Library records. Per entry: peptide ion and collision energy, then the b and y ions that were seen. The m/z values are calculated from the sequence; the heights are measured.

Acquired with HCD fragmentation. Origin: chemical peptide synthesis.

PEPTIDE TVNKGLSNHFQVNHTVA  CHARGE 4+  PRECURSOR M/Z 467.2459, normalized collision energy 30
(189.123;38) [y2+]
(201.123;100) [b2+]
(214.119;14) [y4++]
(427.230;16) [y4+]
(476.254;28) [b9++]
(500.283;14) [b5+]
(517.939;14) [y14+++]
(526.271;67) [b14+++]
(526.767;6) [y9++]
(555.953;61) [y15+++]
(559.953;24) [b15+++]
(588.976;35) [y16+++]
(613.817;20) [b11++]
(627.305;29) [y11++]
(640.341;10) [y6+]
(663.352;13) [b12++]
(683.847;11) [y12++]
(712.357;56) [y13++]
(720.373;35) [b13++]
(768.400;14) [y7+]
(776.405;13) [y14++]
(788.903;12) [b14++]
(915.468;12) [y8+]

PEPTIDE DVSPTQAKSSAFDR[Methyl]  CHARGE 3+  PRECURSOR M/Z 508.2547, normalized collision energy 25
(189.135;2) [y1+]
(215.103;14) [b2+]
(302.135;3) [b3+]
(451.230;1) [y3+]
(512.265;2) [y9++]
(522.267;1) [y4+]
(562.788;6) [y10++]
(609.299;1) [y5+]
(611.315;30) [y11++]
(654.831;100) [y12++]
(696.331;4) [y6+]
(824.426;2) [y7+]
(895.463;2) [y8+]

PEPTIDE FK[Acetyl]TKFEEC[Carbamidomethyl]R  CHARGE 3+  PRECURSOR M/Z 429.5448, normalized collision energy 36
(175.119;17) [y1+]
(318.181;13) [b2+]
(335.150;46) [y2+]
(419.229;6) [b3+]
(434.703;12) [y6++]
(464.192;31) [y3+]
(485.227;4) [y7++]
(547.324;4) [b4+]
(570.279;13) [y8++]
(593.235;45) [y4+]
(740.303;100) [y5+]
(868.398;22) [y6+]
(969.446;15) [y7+]

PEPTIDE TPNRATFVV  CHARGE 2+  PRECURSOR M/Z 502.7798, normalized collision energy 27
(118.086;18) [y1+]
(199.108;2) [b2+]
(217.155;21) [y2+]
(321.172;6) [b6++]
(364.223;1) [y3+]
(394.706;32) [b7++]
(444.240;25) [b8++]
(452.256;10) [y8++]
(469.252;3) [b4+]
(540.289;5) [b5+]
(641.337;19) [b6+]
(788.405;100) [b7+]
(806.452;5) [y7+]
(887.473;35) [b8+]
(903.505;2) [y8+]

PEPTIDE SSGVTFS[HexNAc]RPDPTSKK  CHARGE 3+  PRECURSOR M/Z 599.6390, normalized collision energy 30
(147.113;14) [y1+]
(175.071;15) [b2+]
(232.093;19) [b3+]
(275.208;7) [y2+]
(331.161;9) [b4+]
(362.240;9) [y3+]
(560.340;100) [y5+]
(683.354;11) [y10++]
(733.878;45) [y11++]
(772.420;4) [y7+]
(811.923;23) [y13++]

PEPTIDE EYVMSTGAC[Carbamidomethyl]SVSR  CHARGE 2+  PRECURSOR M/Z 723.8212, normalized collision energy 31
(175.119;7) [y1+]
(262.151;8) [y2+]
(293.113;65) [b2+]
(361.219;3) [y3+]
(392.182;25) [b3+]
(448.251;8) [y4+]
(523.222;1) [b4+]
(608.282;14) [y5+]
(679.319;11) [y6+]
(736.341;54) [y7+]
(837.388;50) [y8+]
(924.420;100) [y9+]
(1055.461;96) [y10+]
(1154.529;33) [y11+]

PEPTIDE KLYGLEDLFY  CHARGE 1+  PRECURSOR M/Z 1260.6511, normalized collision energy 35
(182.081;2) [y1+]
(242.186;17) [b2+]
(329.150;16) [y2+]
(405.250;40) [b3+]
(442.234;1) [y3+]
(462.271;21) [b4+]
(575.355;64) [b5+]
(704.398;56) [b6+]
(819.425;100) [b7+]
(856.409;1) [y7+]
(932.509;53) [b8+]
(1019.472;3) [y8+]
(1079.577;34) [b9+]